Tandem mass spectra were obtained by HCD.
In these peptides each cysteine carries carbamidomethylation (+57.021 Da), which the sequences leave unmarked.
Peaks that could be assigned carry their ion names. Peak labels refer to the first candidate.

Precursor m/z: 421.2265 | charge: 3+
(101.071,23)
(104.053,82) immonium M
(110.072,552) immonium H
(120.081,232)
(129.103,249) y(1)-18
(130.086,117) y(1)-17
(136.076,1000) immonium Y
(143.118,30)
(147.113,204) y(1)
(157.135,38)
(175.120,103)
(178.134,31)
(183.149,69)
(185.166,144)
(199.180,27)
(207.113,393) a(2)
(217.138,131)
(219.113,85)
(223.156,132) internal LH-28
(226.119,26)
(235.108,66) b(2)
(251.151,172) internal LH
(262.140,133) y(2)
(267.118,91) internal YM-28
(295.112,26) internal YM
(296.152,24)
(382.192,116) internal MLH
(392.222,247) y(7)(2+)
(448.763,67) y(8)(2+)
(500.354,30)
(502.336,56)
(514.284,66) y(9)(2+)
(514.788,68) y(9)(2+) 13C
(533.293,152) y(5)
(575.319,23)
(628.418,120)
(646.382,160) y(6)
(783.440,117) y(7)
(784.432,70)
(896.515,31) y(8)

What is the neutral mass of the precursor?
With 1.00728 as the proton mass, (m/z − 1.00728) × 3 = 1260.658 Da.

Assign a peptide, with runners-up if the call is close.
{"AYMLHIGTLDK": "secure"}